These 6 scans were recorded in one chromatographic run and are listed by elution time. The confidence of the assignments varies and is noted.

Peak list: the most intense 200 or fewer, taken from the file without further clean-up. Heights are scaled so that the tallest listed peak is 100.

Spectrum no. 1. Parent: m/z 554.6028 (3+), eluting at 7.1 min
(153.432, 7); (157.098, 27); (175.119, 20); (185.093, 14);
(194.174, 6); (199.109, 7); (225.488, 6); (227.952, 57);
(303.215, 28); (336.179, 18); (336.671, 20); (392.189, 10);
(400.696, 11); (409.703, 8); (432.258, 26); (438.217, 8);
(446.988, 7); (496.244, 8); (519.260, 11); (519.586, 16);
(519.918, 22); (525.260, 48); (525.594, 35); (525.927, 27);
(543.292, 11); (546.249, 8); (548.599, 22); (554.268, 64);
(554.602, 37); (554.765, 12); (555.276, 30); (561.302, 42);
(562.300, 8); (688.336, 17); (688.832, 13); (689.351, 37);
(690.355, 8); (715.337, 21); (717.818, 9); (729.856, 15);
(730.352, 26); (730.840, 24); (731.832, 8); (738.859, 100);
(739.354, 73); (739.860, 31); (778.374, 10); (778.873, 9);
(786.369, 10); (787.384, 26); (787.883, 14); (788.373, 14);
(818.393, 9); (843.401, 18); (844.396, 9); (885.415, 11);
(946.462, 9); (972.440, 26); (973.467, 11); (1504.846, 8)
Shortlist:
1) SPTTRGDAGEQEEKR as its M+1 isotope - 99%
Fragment ions: 157.098: a2 | 175.119: y1 | 185.093: b2 | 199.109: int PT | 303.215: y2 | 336.179: y5-18^2 | 336.671: y5-17^2 | 400.696: y6-18^2 | 409.703: y6^2 | 432.258: y3 | 438.217: y7^2 | 525.260: y14^3 | 525.594: y14^3 iso1 | 525.927: y14^3 iso2 | 543.292: b5 | 548.599: precursor-17^3 | 554.268: precursor^3 | 554.602: precursor^3 iso1 | 561.302: y4 | 562.300: y4 iso1 | 688.336: y12^2 | 688.832: y12^2 iso1 | 689.351: y5 | 690.355: y5 iso1 | 715.337: b7 | 729.856: y13-18^2 | 730.352: y13-17^2 | 738.859: y13^2 | 739.354: y13^2 iso1 | 739.860: y13^2 iso2 | 778.374: y14-18^2 | 778.873: y14-18^2 iso1 | 786.369: b8 | 787.384: y14^2 | 787.883: y14^2 iso1 | 818.393: y6 | 843.401: b9 | 946.462: y8 | 972.440: b10

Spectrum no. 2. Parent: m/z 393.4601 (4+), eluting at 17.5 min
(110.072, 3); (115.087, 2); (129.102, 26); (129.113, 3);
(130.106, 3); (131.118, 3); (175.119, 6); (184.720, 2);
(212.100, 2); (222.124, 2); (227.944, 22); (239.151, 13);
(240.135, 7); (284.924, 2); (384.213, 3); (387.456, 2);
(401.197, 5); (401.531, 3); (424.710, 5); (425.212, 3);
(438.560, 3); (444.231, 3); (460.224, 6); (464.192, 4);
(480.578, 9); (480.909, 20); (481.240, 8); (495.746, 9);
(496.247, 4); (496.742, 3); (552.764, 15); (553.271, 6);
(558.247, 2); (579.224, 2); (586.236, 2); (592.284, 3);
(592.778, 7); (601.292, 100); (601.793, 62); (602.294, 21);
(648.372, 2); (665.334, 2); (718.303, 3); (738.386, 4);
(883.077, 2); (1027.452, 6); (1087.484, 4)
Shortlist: unassigned

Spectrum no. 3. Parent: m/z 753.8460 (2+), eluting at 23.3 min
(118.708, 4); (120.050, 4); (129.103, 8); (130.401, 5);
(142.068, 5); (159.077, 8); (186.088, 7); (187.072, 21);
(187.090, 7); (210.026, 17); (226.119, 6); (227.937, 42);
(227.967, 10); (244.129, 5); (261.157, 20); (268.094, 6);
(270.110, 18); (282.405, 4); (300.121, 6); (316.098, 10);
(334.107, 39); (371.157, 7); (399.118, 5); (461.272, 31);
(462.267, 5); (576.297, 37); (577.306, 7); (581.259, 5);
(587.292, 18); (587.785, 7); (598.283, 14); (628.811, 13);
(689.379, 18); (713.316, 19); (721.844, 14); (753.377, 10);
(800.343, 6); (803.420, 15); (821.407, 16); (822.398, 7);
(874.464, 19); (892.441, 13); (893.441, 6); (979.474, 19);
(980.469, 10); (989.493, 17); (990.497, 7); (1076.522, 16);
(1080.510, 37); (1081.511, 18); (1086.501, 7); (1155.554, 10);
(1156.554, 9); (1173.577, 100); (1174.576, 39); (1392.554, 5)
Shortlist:
1) DAM(ox)PSDANLN(deam)SINK - 90%
Fragment ions: 129.103: y1-18 | 159.077: a2 | 186.088: int AN | 187.072: b2 | 244.129: y2-17 | 261.157: y2 | 270.110: b3-64 | 300.121: int PSD | 316.098: b3-18 | 334.107: b3 | 371.157: int PSDA | 461.272: y4 | 576.297: y5 | 577.306: y5 iso1 | 587.292: y11^2 | 598.283: int PSDANL | 689.379: y6 | 721.844: precursor-64^2 | 803.420: y7 | 874.464: y8 | 989.493: y9 | 990.497: y9 iso1 | 1076.522: y10 | 1173.577: y11 | 1174.576: y11 iso1

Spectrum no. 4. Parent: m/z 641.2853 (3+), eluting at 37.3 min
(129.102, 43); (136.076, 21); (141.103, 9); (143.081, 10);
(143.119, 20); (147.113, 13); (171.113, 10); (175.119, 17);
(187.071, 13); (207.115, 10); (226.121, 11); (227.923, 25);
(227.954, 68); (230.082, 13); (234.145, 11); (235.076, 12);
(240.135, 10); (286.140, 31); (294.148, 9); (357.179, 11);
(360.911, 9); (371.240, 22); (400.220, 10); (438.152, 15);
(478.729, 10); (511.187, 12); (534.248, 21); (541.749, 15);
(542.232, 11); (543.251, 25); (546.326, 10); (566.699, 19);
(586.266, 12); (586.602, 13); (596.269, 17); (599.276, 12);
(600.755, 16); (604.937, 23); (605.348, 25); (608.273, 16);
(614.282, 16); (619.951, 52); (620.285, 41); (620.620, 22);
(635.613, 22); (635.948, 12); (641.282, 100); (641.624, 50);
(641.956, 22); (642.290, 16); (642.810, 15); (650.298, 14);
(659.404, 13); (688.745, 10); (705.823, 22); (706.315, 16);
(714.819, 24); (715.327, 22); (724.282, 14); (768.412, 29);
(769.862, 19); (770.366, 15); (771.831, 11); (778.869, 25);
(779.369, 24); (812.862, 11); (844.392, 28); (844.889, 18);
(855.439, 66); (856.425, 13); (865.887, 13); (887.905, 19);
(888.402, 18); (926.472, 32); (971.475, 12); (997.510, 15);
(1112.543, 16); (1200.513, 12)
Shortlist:
1) M(ox)SMKEVDEQMLAIQSK and a calcium ion in place of two protons (+37.947 Da), position not fixed by the fragments - 90%
Fragment ions: 129.102: y1-18 | 147.113: y1 | 234.145: y2 | 235.076: b2 | 400.220: int AIQS | 534.248: y9-18^2 | 543.251: y9^2 | 546.326: y5 | 566.699: b9^2 | 600.755: y10^2 | 619.951: precursor-64^3 | 620.285: precursor-64^3 iso1 | 620.620: precursor-64^3 iso2 | 635.613: precursor-17^3 | 635.948: precursor-17^3 iso1 | 641.282: precursor^3 | 650.298: y11^2 | 659.404: y6 | 705.823: y12-18^2 | 706.315: y12-17^2 | 714.819: y12^2 | 715.327: y12^2 iso1 | 724.282: b12^2 | 769.862: y13-18^2 | 770.366: y13-18^2 iso1 | 771.831: b13-18^2 | 778.869: y13^2 | 779.369: y13^2 iso1 | 844.392: y14^2 | 844.889: y14^2 iso1 | 887.905: y15^2 | 888.402: y15^2 iso1 | 1200.513: y10

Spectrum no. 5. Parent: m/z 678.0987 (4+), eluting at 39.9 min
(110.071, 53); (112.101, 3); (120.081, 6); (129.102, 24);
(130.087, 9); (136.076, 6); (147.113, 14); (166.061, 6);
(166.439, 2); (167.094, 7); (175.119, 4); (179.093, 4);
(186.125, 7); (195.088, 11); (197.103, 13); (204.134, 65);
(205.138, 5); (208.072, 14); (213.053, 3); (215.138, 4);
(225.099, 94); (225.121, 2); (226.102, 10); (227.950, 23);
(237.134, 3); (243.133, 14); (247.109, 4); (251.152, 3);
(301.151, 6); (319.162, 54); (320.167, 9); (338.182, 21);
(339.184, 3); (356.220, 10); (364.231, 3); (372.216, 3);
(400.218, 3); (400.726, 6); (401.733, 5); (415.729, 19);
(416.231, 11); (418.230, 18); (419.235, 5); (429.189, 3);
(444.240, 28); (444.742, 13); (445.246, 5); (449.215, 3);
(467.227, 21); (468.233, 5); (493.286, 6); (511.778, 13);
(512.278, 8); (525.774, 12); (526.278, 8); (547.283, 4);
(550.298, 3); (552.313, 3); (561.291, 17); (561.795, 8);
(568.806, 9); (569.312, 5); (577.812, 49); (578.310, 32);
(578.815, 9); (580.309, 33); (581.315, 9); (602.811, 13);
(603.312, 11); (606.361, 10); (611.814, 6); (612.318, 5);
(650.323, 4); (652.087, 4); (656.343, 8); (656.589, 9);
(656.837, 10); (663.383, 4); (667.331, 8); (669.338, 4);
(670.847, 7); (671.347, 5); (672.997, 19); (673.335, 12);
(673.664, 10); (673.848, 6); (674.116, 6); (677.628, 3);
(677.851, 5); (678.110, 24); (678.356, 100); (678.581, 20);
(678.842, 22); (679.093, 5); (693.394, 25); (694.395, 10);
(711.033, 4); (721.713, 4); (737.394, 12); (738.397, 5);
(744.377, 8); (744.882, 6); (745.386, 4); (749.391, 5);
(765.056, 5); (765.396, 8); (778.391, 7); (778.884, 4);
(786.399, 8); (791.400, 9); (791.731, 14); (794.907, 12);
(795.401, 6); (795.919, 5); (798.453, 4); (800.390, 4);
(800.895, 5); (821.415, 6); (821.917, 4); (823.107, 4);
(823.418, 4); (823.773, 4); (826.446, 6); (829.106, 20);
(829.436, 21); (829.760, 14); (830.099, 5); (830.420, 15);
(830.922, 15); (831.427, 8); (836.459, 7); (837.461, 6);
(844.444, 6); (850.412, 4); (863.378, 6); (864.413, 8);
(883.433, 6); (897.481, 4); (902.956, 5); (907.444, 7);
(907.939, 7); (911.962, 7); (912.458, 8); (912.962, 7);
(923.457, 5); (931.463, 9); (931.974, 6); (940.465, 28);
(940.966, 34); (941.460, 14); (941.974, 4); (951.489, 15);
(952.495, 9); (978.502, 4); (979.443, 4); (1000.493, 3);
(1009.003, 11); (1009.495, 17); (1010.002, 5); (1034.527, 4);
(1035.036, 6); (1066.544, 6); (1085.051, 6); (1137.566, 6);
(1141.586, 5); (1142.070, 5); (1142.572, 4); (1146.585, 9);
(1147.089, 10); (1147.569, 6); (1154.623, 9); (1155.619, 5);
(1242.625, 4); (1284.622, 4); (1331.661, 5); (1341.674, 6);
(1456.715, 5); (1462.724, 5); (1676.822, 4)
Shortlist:
1) SHIEIIHGYATFADGPRPTVEVN(deam)GK - 99%
Fragment ions: 110.071: immonium H | 120.081: immonium F | 129.102: y1-18 | 130.087: y1-17 | 136.076: immonium Y | 147.113: y1 | 167.094: int HG-28 | 186.125: y2-18 | 195.088: int HG | 197.103: a2 | 204.134: y2 | 205.138: y2 iso1 | 215.138: int IE-28 | 225.099: b2 | 226.102: b2 iso1 | 243.133: int IE | 251.152: int HI | 301.151: y3-18 | 319.162: y3 | 320.167: y3 iso1 | 338.182: b3 | 339.184: b3 iso1 | 356.220: int IEI | 400.218: y4-18 | 415.729: b7^2 | 416.231: b7^2 iso1 | 418.230: y4 | 419.235: y4 iso1 | 429.189: int HGYA | 444.240: b8^2 | 444.742: b8^2 iso1 | 445.246: b8^2 iso2 | 449.215: b4-18 | 467.227: b4 | 468.233: b4 iso1 | 525.774: b9^2 | 526.278: b9^2 iso1 | 552.313: a5 | 561.291: b10^2 | 561.795: b10^2 iso1 | 568.806: y11-18^2 | 569.312: y11-18^2 iso1 | 577.812: y11^2 | 578.310: y11^2 iso1 | 578.815: y11^2 iso2 | 580.309: b5 | 581.315: b5 iso1 | 602.811: b11-18^2 | 603.312: b11-18^2 iso1 | 611.814: b11^2 | 612.318: b11^2 iso1 | 656.343: y24^4 | 656.589: y24^4 iso1 | 656.837: y24^4 iso2 | 670.847: y13^2 | 671.347: y13^2 iso1 | 672.997: y19^3 | 673.335: y19^3 iso1 | 673.664: y19^3 iso2 | 673.848: precursor-17^4 | 693.394: b6 | 694.395: b6 iso1 | 721.713: b20^3 | 744.377: y14^2 | 744.882: y14^2 iso1 | 745.386: y14^2 iso2 | 778.391: b14^2 | 786.399: y15-17^2 | 791.400: y22^3 | 791.731: y22^3 iso1 | 794.907: y15^2 | 821.415: y16-18^2 | 821.917: y16-18^2 iso1 | 829.106: y23^3 | 829.436: y23^3 iso1 | 830.420: y16^2 | 830.922: y16^2 iso1 | 831.427: y16^2 iso2 | 844.444: y8 | 902.956: y17-18^2 | 911.962: y17^2 | 912.458: y17^2 iso1 | 912.962: y17^2 iso2 | 931.463: y18-18^2 | 940.465: y18^2 | 940.966: y18^2 iso1 | 941.460: y18^2 iso2 | 1000.493: y19-17^2 | 1009.003: y19^2 | 1137.566: b21-18^2 | 1146.585: b21^2 | 1147.089: b21^2 iso1 | 1154.623: y11 | 1155.619: y11 iso1

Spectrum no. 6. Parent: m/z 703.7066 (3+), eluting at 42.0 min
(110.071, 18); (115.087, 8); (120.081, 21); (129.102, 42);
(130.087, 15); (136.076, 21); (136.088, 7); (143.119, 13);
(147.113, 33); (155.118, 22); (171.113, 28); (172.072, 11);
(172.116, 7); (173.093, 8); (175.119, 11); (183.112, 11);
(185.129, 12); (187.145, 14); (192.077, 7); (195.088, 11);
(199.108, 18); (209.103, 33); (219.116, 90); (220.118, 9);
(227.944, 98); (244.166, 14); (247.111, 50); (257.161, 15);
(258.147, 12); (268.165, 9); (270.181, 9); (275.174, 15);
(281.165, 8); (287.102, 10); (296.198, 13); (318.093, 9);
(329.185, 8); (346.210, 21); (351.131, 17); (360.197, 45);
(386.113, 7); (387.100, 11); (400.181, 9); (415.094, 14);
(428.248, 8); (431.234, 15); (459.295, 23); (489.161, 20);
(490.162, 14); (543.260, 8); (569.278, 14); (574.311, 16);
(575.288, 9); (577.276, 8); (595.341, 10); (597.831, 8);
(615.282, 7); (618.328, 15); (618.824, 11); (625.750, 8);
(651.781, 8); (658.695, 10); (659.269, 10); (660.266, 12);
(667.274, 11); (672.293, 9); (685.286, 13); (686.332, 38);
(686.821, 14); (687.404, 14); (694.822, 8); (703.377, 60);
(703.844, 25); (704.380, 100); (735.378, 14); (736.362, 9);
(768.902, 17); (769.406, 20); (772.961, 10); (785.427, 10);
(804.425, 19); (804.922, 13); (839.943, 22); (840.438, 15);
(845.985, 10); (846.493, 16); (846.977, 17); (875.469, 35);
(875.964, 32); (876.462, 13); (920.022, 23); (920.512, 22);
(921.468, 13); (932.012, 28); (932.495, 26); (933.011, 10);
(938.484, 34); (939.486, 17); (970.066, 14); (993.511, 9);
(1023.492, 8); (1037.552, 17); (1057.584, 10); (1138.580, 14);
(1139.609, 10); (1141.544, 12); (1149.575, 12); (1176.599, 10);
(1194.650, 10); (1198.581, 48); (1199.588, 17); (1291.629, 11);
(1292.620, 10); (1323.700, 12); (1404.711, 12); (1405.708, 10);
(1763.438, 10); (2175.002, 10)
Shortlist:
1) M(ox)VLAAAGGVEHQ(deam)QLLDLAQK - 50%
2) M(ox)VLAAAGGVEHQQ(deam)LLDLAQK - 45%
Fragment ions (top candidate): 110.071: immonium H | 129.102: y1-18 | 130.087: y1-17 | 147.113: y1 | 183.112: b2-64 | 219.116: a2 | 220.118: a2 iso1 | 247.111: b2 | 257.161: y2-18 | 258.147: y2-17 | 275.174: y2 | 296.198: b3-64 | 329.185: y3-17 | 346.210: y3 | 360.197: b3 | 431.234: b4 | 459.295: y4 | 597.831: y10^2 | 687.404: y6 | 768.902: y14^2 | 769.406: y14^2 iso1 | 804.425: y15^2 | 804.922: y15^2 iso1 | 839.943: y16^2 | 840.438: y16^2 iso1 | 875.469: y17^2 | 875.964: y17^2 iso1 | 876.462: y17^2 iso2 | 932.012: y18^2 | 1057.584: y9 | 1194.650: y10 | 1291.629: b13-18 | 1323.700: y11 | 1404.711: b14-18 | 1405.708: b14-18 iso1

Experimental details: Species listed for the study: Mus musculus and Heterocephalus glaber. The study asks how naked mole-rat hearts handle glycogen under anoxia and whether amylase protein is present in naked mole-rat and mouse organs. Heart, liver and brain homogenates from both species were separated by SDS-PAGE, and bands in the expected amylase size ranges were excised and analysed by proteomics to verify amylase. Sample conditions: extract: in-gel tryptic digest. Cleavage enzyme: trypsin. How were the spectra acquired? On Orbitrap Exploris 480, using HCD.